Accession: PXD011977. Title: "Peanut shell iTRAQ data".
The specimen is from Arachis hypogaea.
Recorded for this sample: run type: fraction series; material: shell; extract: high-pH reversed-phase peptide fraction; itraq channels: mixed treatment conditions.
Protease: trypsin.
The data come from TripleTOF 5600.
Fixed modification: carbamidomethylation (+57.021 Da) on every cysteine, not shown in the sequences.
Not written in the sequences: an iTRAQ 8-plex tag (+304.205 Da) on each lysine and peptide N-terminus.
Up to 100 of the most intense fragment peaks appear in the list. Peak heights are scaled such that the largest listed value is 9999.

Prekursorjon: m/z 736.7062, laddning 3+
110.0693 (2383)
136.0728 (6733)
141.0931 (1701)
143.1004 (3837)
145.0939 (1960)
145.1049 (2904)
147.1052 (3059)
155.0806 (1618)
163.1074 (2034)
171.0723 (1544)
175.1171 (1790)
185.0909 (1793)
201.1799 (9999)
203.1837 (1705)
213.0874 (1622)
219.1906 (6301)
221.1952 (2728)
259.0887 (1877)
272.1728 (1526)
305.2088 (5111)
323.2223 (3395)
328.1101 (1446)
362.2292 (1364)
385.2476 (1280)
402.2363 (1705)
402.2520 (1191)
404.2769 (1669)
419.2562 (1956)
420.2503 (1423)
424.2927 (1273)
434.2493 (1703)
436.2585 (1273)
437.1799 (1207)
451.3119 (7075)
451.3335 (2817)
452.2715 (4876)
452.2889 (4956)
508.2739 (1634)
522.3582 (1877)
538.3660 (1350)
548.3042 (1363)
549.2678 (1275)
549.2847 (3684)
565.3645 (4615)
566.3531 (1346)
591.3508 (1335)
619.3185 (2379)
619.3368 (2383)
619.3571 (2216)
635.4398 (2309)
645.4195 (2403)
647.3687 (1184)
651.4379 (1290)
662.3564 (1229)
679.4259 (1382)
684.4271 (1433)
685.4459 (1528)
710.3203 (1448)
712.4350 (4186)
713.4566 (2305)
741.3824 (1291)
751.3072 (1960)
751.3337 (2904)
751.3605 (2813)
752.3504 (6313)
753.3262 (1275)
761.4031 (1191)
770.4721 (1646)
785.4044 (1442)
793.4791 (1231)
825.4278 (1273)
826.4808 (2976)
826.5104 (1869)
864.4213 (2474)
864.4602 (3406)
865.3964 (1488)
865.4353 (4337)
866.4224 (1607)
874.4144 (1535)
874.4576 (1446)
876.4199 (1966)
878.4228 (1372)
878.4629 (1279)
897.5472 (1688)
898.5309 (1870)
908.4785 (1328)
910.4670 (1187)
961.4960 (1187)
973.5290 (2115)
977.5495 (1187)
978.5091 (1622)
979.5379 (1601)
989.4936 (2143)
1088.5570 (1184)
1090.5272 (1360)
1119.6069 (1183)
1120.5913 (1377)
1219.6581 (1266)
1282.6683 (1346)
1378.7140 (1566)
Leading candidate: ENAPCIVFVDEIDAVGR
Confidence: 0.90
PTMs: only the fixed ones
Monoisotopic mass: 2207.1199 Da
Mass error: -10.5 ppm
Bonds covered: 9 of 16
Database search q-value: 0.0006
Neutral mass: 2207.097 Da
Residues the ladder does not order: P4-C5, F8-V9, D10-D13, A14-G16
Matched peaks:
175.1171	y(1)
305.2088	tag ion
402.2520	y(4)
434.2493	b(1)
548.3042	b(2)
591.3508	a(3)
619.3368	b(3)
741.3824	y(7)-H2O
874.4144	y(8)
876.4199	b(5)
961.4960	a(6)
989.4936	b(6)
1088.5570	b(7)